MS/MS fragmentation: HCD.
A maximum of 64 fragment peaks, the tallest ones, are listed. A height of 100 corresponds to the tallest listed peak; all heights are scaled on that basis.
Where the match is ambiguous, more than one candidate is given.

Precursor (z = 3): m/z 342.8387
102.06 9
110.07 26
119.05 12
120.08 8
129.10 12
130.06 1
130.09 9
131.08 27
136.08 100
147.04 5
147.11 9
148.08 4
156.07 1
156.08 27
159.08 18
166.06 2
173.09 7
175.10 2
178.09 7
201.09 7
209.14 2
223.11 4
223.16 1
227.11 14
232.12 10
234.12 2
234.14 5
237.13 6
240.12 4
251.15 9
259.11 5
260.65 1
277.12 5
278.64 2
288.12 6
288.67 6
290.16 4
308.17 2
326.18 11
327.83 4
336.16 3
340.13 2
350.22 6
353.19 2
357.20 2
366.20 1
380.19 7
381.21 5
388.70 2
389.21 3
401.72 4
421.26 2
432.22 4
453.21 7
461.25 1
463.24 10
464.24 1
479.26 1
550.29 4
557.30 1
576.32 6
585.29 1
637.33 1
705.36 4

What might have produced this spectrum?
YSAELHVAH, 0.99

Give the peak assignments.
- 156.08: y1
- 227.11: y2
- 326.18: y3
- 463.24: y4
- 232.12: y4^2+
- 576.32: y5
- 288.67: y5^2+
- 705.36: y6
- 353.19: y6^2+
- 388.70: y7^2+
- 432.22: y8^2+
- 223.11: a2
- 131.08: SA-CO internal
- 159.08: SA internal
- 173.09: AE-CO internal
- 201.09: AE internal
- 209.14: HV-CO internal
- 223.16: LH-CO internal
- 237.13: HV internal
- 251.15: LH internal
- 288.12: SAE internal
- 350.22: LHV internal
- 380.19: ELH internal
- 421.26: LHVA internal
- 479.26: ELHV internal
- 102.06: immonium E
- 110.07: immonium H
- 136.08: immonium Y

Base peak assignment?
The annotation at m/z 136.08 is immonium Y, which stands for the immonium ion of tyrosine.

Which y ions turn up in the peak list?
y1, y2, y3, y4, y5, y6, y7 and y8.